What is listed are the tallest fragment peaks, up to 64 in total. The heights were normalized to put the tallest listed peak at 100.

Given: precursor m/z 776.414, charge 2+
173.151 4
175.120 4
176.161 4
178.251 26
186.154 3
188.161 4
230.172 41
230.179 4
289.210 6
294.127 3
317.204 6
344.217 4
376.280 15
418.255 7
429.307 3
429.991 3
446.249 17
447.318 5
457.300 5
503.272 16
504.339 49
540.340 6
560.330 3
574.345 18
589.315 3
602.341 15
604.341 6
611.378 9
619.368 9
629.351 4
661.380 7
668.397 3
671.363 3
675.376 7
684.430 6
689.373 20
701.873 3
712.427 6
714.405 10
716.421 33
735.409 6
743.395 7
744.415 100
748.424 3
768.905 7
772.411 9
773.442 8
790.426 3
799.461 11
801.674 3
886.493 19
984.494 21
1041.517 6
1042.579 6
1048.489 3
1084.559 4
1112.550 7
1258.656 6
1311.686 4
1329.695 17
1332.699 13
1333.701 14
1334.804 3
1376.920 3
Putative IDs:
#1 (tmt)-SEGVSM(ox)PDGAK(tmt), probability 0.99
Calculated monoisotopic mass: 1550.8016 Da; Backbone bonds with an ion: 10 of 10; Protein match: AzlC family protein (Dhaf_3541, B8FQ98); Taxon: Desulfitobacterium hafniense; Measured neutral mass: 1550.813 Da; Residues the ladder does not order: none
Annotated peaks:
230.172 whole tag
289.210 a1
317.204 b1
376.280 y1
418.255 a2
429.307 y2-H2O
446.249 b2
447.318 y2
503.272 b3
504.339 y3
574.345 a4
602.341 b4
619.368 y4
661.380 a5
671.363 b5-H2O
689.373 b5
716.421 y5
744.415 p-CH4SO^2+
772.411 b6-CH4SO
799.461 y6-CH4SO
886.493 y7-CH4SO
984.494 b8-CH4SO
1041.517 b9-CH4SO
1042.579 y9-CH4SO
1048.489 b8
1112.550 b10-CH4SO

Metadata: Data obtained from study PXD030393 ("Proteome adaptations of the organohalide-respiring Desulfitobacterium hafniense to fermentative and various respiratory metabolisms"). The sample derives from Desulfitobacterium hafniense DCB-2. Sample details: strain: DCB-2; material: cells; extract: OFF-Gel peptide fraction; fraction: 01. The proteins were cleaved with trypsin. The fragmentation method was HCD, and the measurements were made on Orbitrap Fusion Lumos.